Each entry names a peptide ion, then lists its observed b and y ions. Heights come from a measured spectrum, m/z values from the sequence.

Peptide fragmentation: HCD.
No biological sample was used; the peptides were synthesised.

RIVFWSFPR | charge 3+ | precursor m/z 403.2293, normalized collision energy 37
[
	mz=175.119, I=99, ion=y1+
	mz=270.192, I=30, ion=b2+
	mz=272.172, I=58, ion=y2+
	mz=369.261, I=69, ion=b3+
	mz=419.240, I=17, ion=y3+
	mz=506.272, I=100, ion=y4+
	mz=516.329, I=55, ion=b4+
	mz=692.352, I=23, ion=y5+
]

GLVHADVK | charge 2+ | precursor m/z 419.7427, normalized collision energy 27
[
	mz=147.113, I=49, ion=y1+
	mz=171.113, I=42, ion=b2+
	mz=246.181, I=82, ion=y2+
	mz=270.181, I=8, ion=b3+
	mz=285.156, I=46, ion=y5++
	mz=297.156, I=1, ion=b6++
	mz=334.690, I=74, ion=y6++
	mz=361.208, I=14, ion=y3+
	mz=391.232, I=9, ion=y7++
	mz=407.240, I=21, ion=b4+
	mz=432.245, I=46, ion=y4+
	mz=478.277, I=12, ion=b5+
	mz=569.304, I=100, ion=y5+
	mz=593.304, I=90, ion=b6+
	mz=668.373, I=52, ion=y6+
	mz=692.373, I=27, ion=b7+
]

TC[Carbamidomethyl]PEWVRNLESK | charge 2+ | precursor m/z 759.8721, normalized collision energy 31
[
	mz=147.113, I=11, ion=y1+
	mz=234.145, I=36, ion=y2+
	mz=262.086, I=47, ion=b2+
	mz=363.187, I=4, ion=y3+
	mz=476.271, I=2, ion=y4+
	mz=488.181, I=4, ion=b4+
	mz=516.285, I=2, ion=y8++
	mz=580.807, I=2, ion=y9++
	mz=590.314, I=4, ion=y5+
	mz=629.333, I=100, ion=y10++
	mz=643.303, I=2, ion=b10++
	mz=674.260, I=2, ion=b5+
	mz=709.348, I=15, ion=y11++
	mz=746.416, I=9, ion=y6+
	mz=845.484, I=8, ion=y7+
	mz=929.430, I=2, ion=b7+
	mz=1031.563, I=16, ion=y8+
	mz=1156.557, I=4, ion=b9+
	mz=1160.606, I=5, ion=y9+
	mz=1257.659, I=84, ion=y10+
	mz=1285.599, I=19, ion=b10+
	mz=1372.631, I=3, ion=b11+
]

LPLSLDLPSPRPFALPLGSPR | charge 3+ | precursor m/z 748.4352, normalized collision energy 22
[
	mz=211.144, I=29, ion=b2+
	mz=313.685, I=4, ion=y6++
	mz=324.228, I=22, ion=b3+
	mz=411.260, I=12, ion=b4+
	mz=524.344, I=13, ion=b5+
	mz=595.351, I=4, ion=b11++
	mz=626.362, I=5, ion=y6+
	mz=639.371, I=29, ion=b6+
	mz=697.899, I=4, ion=y13++
	mz=746.425, I=100, ion=y14++
	mz=752.455, I=22, ion=b7+
	mz=802.967, I=48, ion=y15++
	mz=809.472, I=7, ion=b15++
	mz=810.483, I=3, ion=y8+
	mz=860.481, I=38, ion=y16++
	mz=917.023, I=17, ion=y17++
	mz=960.539, I=37, ion=y18++
	mz=1017.081, I=28, ion=y19++
]

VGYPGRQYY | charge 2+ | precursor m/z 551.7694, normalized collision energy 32
[
	mz=157.097, I=4, ion=b2+
	mz=182.081, I=25, ion=y1+
	mz=320.160, I=3, ion=b3+
	mz=345.145, I=2, ion=y2+
	mz=392.193, I=54, ion=y6++
	mz=473.725, I=6, ion=y7++
	mz=474.235, I=2, ion=b5+
	mz=686.326, I=15, ion=y5+
	mz=758.394, I=3, ion=b7+
	mz=783.378, I=100, ion=y6+
	mz=921.458, I=2, ion=b8+
	mz=946.442, I=6, ion=y7+
	mz=1003.463, I=20, ion=y8+
]

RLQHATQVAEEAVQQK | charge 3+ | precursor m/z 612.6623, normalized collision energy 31
[
	mz=147.113, I=6, ion=y1+
	mz=268.159, I=22, ion=b4++
	mz=270.192, I=1, ion=b2+
	mz=275.171, I=10, ion=y2+
	mz=303.677, I=23, ion=b5++
	mz=354.201, I=27, ion=b6++
	mz=398.251, I=12, ion=b3+
	mz=403.230, I=15, ion=y3+
	mz=418.230, I=100, ion=b7++
	mz=467.764, I=54, ion=b8++
	mz=502.298, I=12, ion=y4+
	mz=503.283, I=25, ion=b9++
	mz=535.310, I=21, ion=b4+
	mz=567.804, I=21, ion=b10++
	mz=573.336, I=21, ion=y5+
	mz=606.347, I=17, ion=b5+
	mz=632.326, I=28, ion=b11++
	mz=667.844, I=24, ion=b12++
	mz=702.378, I=22, ion=y6+
	mz=707.395, I=15, ion=b6+
	mz=717.378, I=3, ion=b13++
	mz=719.868, I=1, ion=y13++
	mz=781.408, I=1, ion=b14++
	mz=831.421, I=31, ion=y7+
	mz=835.453, I=15, ion=b7+
	mz=902.458, I=59, ion=y8+
	mz=934.522, I=7, ion=b8+
	mz=1001.526, I=20, ion=y9+
	mz=1005.559, I=3, ion=b9+
	mz=1129.585, I=5, ion=y10+
	mz=1134.601, I=2, ion=b10+
	mz=1230.632, I=4, ion=y11+
	mz=1263.644, I=1, ion=b11+
	mz=1301.670, I=1, ion=y12+
	mz=1433.750, I=1, ion=b13+
]

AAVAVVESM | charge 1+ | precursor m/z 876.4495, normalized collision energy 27
[
	mz=143.081, I=1, ion=b2+
	mz=150.058, I=2, ion=y1+
	mz=237.090, I=6, ion=y2+
	mz=242.150, I=22, ion=b3+
	mz=313.187, I=83, ion=b4+
	mz=366.133, I=4, ion=y3+
	mz=412.255, I=100, ion=b5+
	mz=465.201, I=4, ion=y4+
	mz=511.324, I=27, ion=b6+
	mz=564.270, I=3, ion=y5+
	mz=635.307, I=1, ion=y6+
	mz=640.366, I=11, ion=b7+
	mz=727.398, I=4, ion=b8+
	mz=734.375, I=1, ion=y7+
]

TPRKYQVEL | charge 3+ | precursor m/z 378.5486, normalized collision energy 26
[
	mz=132.102, I=100, ion=y1+
	mz=199.108, I=3, ion=b2+
	mz=261.145, I=2, ion=y2+
	mz=323.687, I=2, ion=b5++
	mz=355.209, I=5, ion=b3+
	mz=387.716, I=50, ion=b6++
	mz=437.251, I=88, ion=b7++
	mz=483.304, I=4, ion=b4+
	mz=488.271, I=23, ion=y4+
	mz=501.772, I=65, ion=b8++
	mz=516.795, I=6, ion=y8++
	mz=646.367, I=5, ion=b5+
	mz=774.426, I=17, ion=b6+
	mz=873.494, I=1, ion=b7+
]

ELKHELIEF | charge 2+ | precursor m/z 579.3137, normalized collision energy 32
[
	mz=166.086, I=100, ion=y1+
	mz=243.134, I=35, ion=b2+
	mz=295.129, I=19, ion=y2+
	mz=319.169, I=6, ion=b5++
	mz=371.229, I=3, ion=b3+
	mz=375.711, I=20, ion=b6++
	mz=432.253, I=11, ion=b7++
	mz=496.774, I=18, ion=b8++
	mz=508.288, I=19, ion=b4+
	mz=514.792, I=3, ion=y8++
	mz=637.330, I=37, ion=b5+
	mz=750.414, I=100, ion=b6+
	mz=787.398, I=3, ion=y6+
	mz=863.499, I=56, ion=b7+
	mz=915.493, I=11, ion=y7+
	mz=992.541, I=20, ion=b8+
]

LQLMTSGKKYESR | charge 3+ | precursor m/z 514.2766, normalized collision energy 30
[
	mz=175.119, I=3, ion=y1+
	mz=242.150, I=28, ion=b2+
	mz=262.151, I=10, ion=y2+
	mz=341.680, I=1, ion=y5++
	mz=355.234, I=3, ion=b3+
	mz=391.194, I=2, ion=y3+
	mz=405.727, I=1, ion=y6++
	mz=434.238, I=2, ion=y7++
	mz=477.754, I=6, ion=y8++
	mz=486.274, I=1, ion=b4+
	mz=528.278, I=19, ion=y9++
	mz=554.257, I=6, ion=y4+
	mz=587.322, I=1, ion=b5+
	mz=593.798, I=33, ion=y10++
	mz=650.340, I=100, ion=y11++
	mz=682.352, I=6, ion=y5+
	mz=714.369, I=15, ion=y12++
	mz=810.447, I=1, ion=y6+
	mz=859.471, I=8, ion=b8+
	mz=867.468, I=3, ion=y7+
	mz=954.500, I=3, ion=y8+
	mz=1055.548, I=5, ion=y9+
	mz=1186.589, I=1, ion=y10+
]

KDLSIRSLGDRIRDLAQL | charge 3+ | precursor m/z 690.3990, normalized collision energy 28
[
	mz=132.102, I=21, ion=y1+
	mz=244.129, I=15, ion=b2+
	mz=260.160, I=36, ion=y2+
	mz=444.282, I=33, ion=y4+
	mz=492.801, I=100, ion=y8++
	mz=621.352, I=24, ion=b11++
	mz=678.883, I=22, ion=y12++
	mz=813.458, I=99, ion=b14++
	mz=905.518, I=39, ion=b16++
	mz=913.534, I=19, ion=y16++
	mz=1085.595, I=27, ion=b10+
]

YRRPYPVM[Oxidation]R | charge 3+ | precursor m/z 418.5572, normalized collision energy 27
[
	mz=175.119, I=47, ion=y1+
	mz=238.640, I=96, ion=b3++
	mz=259.641, I=26, ion=y4++
	mz=287.166, I=4, ion=b4++
	mz=320.172, I=6, ion=b2+
	mz=322.154, I=6, ion=y2+
	mz=368.698, I=40, ion=b5++
	mz=389.699, I=9, ion=y6++
	mz=417.224, I=9, ion=b6++
	mz=421.223, I=26, ion=y3+
	mz=466.759, I=67, ion=b7++
	mz=467.750, I=26, ion=y7++
	mz=476.273, I=18, ion=b3+
	mz=518.276, I=100, ion=y4+
	mz=540.276, I=52, ion=b8++
	mz=778.392, I=20, ion=y6+
]